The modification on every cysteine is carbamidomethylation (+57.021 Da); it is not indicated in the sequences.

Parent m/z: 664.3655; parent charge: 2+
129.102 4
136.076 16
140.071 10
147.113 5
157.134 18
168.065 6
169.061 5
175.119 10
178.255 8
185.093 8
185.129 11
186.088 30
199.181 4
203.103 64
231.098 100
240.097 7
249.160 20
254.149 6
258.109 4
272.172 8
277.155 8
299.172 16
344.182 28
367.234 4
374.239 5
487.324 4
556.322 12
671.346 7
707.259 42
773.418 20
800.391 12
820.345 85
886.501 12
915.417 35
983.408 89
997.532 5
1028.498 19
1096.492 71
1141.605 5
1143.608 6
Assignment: AIEQLGNDINLK
Match probability: 0.90
Lower-ranked matches: none close
Chemical formula: C57H98N16O20
Calculated mass: 1326.7143 Da
Mass error: +1.6 ppm
Share of listed intensity explained: 11%
Protein match: Type II secretion system protein GspF domain-containing protein (Moth_0337, Q2RLL8)
Residues: 164-175
Protein's organism: Moorella thermoacetica
Neutral mass: 1326.716 Da
Residues the ladder does not order: A1-I2, E3-Q4, G6-D8, N10-L11
Peak labels: {"129.102": "y1-H2O", "147.113": "y1", "157.134": "a2", "185.129": "b2", "374.239": "y3", "487.324": "y4", "773.418": "y7", "886.501": "y8", "997.532": "y9-NH3", "1143.608": "y10"}

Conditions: The analysed material came from Moorella thermoacetica ATCC 39073. Conditions of this sample: strain: ATCC 39073. Proteolytic enzyme: trypsin. Note that the data were acquired on Orbitrap Fusion Lumos with HCD fragmentation.